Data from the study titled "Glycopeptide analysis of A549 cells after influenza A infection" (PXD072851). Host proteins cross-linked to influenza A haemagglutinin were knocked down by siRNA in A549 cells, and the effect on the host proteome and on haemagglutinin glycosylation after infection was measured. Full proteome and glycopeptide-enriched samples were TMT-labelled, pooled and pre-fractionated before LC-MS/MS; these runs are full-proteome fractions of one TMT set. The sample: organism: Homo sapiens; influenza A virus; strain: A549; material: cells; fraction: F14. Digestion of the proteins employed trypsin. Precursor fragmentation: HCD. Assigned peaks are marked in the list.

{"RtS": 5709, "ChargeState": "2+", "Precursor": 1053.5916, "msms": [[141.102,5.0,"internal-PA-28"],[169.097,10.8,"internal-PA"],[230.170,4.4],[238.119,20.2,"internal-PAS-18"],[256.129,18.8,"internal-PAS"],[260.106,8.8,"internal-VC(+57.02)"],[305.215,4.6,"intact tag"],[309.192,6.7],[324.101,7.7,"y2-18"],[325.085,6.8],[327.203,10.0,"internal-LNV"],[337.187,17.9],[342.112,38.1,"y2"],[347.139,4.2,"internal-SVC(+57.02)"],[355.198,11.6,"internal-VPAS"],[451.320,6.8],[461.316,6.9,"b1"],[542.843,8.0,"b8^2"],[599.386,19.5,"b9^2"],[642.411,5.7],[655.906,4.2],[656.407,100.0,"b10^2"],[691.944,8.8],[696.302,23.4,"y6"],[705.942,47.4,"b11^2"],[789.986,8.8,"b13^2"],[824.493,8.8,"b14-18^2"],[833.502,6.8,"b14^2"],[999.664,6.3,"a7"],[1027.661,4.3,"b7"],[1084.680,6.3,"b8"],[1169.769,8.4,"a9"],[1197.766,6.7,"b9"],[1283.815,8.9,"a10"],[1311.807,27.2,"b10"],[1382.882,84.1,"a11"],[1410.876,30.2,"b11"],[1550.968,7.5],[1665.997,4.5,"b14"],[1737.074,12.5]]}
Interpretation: (+304.21)-RPLVASVGLNVPASVC(+57.02)Y (prob. 99%)
Modified residues: a TMTpro tag on the N-terminus and carbamidomethylation on C16 | Calculated monoisotopic mass: 2105.1628 Da | Intensity explained: 87% | Backbone bonds with an ion: 9 of 16 | Termini: one end was not made by the enzyme | Residues the ladder does not order: P2-V7, P12-A13, C16-Y17